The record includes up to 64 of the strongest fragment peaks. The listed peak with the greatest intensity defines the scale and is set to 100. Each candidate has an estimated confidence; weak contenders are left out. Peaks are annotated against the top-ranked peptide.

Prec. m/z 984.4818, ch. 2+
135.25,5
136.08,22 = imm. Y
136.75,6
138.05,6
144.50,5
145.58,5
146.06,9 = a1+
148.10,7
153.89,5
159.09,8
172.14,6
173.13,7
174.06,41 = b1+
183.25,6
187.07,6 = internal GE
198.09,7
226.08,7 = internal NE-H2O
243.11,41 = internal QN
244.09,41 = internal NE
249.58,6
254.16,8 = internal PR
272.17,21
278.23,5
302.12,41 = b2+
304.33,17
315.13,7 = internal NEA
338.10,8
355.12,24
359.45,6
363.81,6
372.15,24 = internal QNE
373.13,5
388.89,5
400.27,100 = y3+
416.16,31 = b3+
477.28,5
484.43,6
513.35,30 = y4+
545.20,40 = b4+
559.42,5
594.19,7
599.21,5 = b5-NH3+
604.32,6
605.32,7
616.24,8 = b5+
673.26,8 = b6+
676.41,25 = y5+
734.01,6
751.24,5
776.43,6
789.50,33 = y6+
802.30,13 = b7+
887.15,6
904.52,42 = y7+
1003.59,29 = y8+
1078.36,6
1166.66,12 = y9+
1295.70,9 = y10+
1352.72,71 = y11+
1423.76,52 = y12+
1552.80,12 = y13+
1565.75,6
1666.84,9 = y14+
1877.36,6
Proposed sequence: [Acetyl]-MQNEAGEYVDLYIPRK, probability 99%
Monoisotopic mass: 1966.9459 Da
Matched intensity: 75%
Bonds covered: 13 of 15
Precursor neutral mass: 1966.949 Da
Order taken from the database: P14-K16

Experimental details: enzyme=trypsin. MS instrument: Q Exactive.